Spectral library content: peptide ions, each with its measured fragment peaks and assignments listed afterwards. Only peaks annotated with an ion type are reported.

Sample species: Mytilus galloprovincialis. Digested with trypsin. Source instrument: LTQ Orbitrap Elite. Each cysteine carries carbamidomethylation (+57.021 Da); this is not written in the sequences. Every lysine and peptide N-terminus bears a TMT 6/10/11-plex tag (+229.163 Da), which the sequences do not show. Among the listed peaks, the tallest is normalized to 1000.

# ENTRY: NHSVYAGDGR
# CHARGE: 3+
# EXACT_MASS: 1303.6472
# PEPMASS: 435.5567
mz;Abund;Ion
110.071;649;immonium H
136.076;468;immonium Y
158.093;209;y1-NH3
175.119;201;y1
215.114;112;y2-NH3
230.171;1000;intact tag
232.141;563;y2
241.139;252;b2(2+)
275.650;77;b3-H2O(2+)
316.218;200;a1
344.213;740;b1
404.188;98;y4
453.276;172;a2
458.198;92;y5-NH3
464.244;85;b2-NH3
475.224;218;y5
481.272;384;b2
550.290;103;b3-H2O
568.304;167;b3
638.289;367;y6
667.366;70;b4
Confidence: 99%

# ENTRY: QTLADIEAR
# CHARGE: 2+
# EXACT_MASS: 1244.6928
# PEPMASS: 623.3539
mz;Abund;Ion
102.055;63;immonium E
112.087;70;immonium R-NH3
158.093;183;y1-NH3
175.119;606;y1
229.129;159;y2-NH3
230.170;581;intact tag
246.156;660;y2
300.155;121;int. LAD
330.234;130;a1
358.229;281;b1
375.199;65;y3
401.203;110;int. TLAD
431.283;50;a2
441.265;47;b2-H2O
459.276;235;b2
488.283;504;y4
572.359;148;b3
603.310;46;y5
643.397;154;b4
674.348;97;y6
741.395;51;b5-NH3
758.424;1000;b5
871.512;101;b6
888.475;226;y8
Confidence: 99%